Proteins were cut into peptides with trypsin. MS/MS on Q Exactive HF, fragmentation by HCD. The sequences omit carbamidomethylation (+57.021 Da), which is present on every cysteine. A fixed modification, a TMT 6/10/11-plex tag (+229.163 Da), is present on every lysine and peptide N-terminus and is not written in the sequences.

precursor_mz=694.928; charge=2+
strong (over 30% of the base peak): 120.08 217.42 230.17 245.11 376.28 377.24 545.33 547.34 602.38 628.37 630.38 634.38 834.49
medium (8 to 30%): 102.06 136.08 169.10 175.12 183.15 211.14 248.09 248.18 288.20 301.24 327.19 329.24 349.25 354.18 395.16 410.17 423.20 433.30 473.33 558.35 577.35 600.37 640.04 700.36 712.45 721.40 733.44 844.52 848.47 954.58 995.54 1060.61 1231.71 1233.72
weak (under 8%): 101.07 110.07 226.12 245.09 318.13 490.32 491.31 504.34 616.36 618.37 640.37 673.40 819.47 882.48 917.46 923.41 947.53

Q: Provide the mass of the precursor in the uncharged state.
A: A neutral mass of 1387.841 Da follows from (m/z − 1.00728) × 2.

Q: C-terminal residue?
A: Arginine, R.

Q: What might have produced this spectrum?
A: VLQAALEFIR
Estimated confidence: 99%

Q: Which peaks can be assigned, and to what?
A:
- 175.12: y1
- 288.20: y2
- 819.47: y7
- 947.53: y8
- 1060.61: y9
- 329.24: b1
- 712.45: b5
- 954.58: b7
- 301.24: a1
- 101.07: imm. Q
- 102.06: imm. E
- 120.08: imm. F
- 230.17: intact tag

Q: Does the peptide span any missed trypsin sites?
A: No, none.